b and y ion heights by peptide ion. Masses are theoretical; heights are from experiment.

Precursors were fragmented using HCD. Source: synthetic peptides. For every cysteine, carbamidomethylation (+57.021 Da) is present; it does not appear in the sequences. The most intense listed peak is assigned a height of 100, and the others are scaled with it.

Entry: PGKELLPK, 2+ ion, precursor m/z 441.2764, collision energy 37
147.113 27 y1
155.081 8 b2
206.613 1 b4(2+)
244.166 100 y2
263.155 1 b5(2+)
283.176 23 b3
319.697 1 b6(2+)
357.250 8 y3
364.239 1 y6(2+)
368.224 1 b7(2+)
392.750 2 y7(2+)
412.219 22 b4
470.334 4 y4
525.303 25 b5
599.376 6 y5
638.387 15 b6
727.471 3 y6
735.440 1 b7
784.493 12 y7

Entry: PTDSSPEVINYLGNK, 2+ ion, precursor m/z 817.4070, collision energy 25
147.113 10 y1
199.108 22 b2
314.135 34 b3
318.177 25 y3
401.167 25 b4
431.261 14 y4
488.199 57 b5
573.811 8 y10(2+)
594.325 17 y5
708.367 29 y6
714.294 12 b7
813.362 25 b8
821.452 30 y7
920.520 10 y8
926.447 40 b9
1146.615 100 y10
1233.647 16 y11
1320.679 9 y12
1435.706 20 y13

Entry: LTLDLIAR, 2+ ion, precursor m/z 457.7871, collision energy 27
215.139 33 b2
236.666 1 y4(2+)
246.156 6 y2
328.223 1 b3
350.721 3 y6(2+)
359.240 12 y3
401.245 1 y7(2+)
443.250 4 b4
472.324 26 y4
556.334 1 b5
587.351 53 y5
700.435 100 y6
801.483 37 y7

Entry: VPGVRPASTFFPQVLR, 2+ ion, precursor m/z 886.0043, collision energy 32
175.119 73 y1
197.128 10 b2
254.150 17 b3
288.203 6 y2
353.218 8 b4
387.271 4 y3
506.782 7 b10(2+)
509.319 44 b5
580.317 5 b11(2+)
612.383 20 y5
628.843 3 b12(2+)
692.872 11 b13(2+)
709.899 8 y12(2+)
742.406 14 b14(2+)
759.433 15 y13(2+)
759.451 15 y6
787.944 8 y14(2+)
836.470 16 y15(2+)
865.489 15 b9
906.520 5 y7
1007.567 4 y8
1012.557 22 b10
1094.599 9 y9
1159.626 48 b11
1165.636 5 y10
1262.689 100 y11
1384.737 11 b13
1483.806 7 b14
1596.890 14 b15

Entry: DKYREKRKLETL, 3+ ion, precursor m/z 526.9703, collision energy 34
132.102 51 y1
233.150 43 y2
244.129 3 b2
346.672 1 b5(2+)
407.193 1 b3
444.287 52 y7(2+)
488.770 5 b7(2+)
552.817 13 b8(2+)
563.294 3 b4
586.859 3 y9(2+)
609.359 13 b9(2+)
668.391 29 y10(2+)
673.881 100 b10(2+)
692.336 31 b5
724.404 44 b11(2+)

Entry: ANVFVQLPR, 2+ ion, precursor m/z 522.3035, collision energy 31
175.119 3 y1
186.087 87 b2
257.161 5 y4(2+)
272.172 15 y2
285.156 26 b3
306.695 1 y5(2+)
380.229 1 y6(2+)
385.256 11 y3
429.763 1 y7(2+)
432.224 4 b4
513.314 38 y4
531.293 1 b5
612.383 68 y5
659.351 1 b6
759.451 100 y6
772.435 1 b7
858.520 28 y7
869.488 1 b8
972.562 1 y8

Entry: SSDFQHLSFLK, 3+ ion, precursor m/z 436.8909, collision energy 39
147.113 100 y1
175.071 41 b2
260.197 51 y2
290.098 6 b3
372.724 12 y6(2+)
407.265 16 y3
494.297 49 y4
510.287 2 y8(2+)
607.381 29 y5
702.284 2 b6
744.440 36 y6
815.368 10 b7
872.499 4 y7

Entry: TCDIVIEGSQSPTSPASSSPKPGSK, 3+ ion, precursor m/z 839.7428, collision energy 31
147.113 1 y1
234.145 2 y2
262.086 36 b2
291.166 3 y3
350.703 1 y7(2+)
377.113 100 b3
388.219 49 y4
394.219 1 y8(2+)
437.735 2 y9(2+)
473.254 2 y10(2+)
490.197 50 b4
516.314 3 y5
521.780 15 y11(2+)
565.296 7 y12(2+)
589.265 31 b5
613.367 22 y6
615.820 2 y13(2+)
664.346 27 y14(2+)
700.399 9 y7
702.349 10 b6
707.862 16 y15(2+)
771.892 4 y16(2+)
787.431 9 y8
815.408 7 y17(2+)
831.392 5 b7
843.918 27 y18(2+)
874.463 14 y9
888.413 2 b8
908.440 25 y19(2+)
945.500 6 y10
964.982 31 y20(2+)
975.445 1 b9
1014.516 17 y21(2+)
1042.553 49 y11
1071.058 4 y22(2+)
1128.571 9 y23(2+)
1129.585 16 y12
1190.536 3 b11
1230.632 5 y13
1327.685 43 y14
1414.717 15 y15
1542.776 2 y16
1686.829 2 y18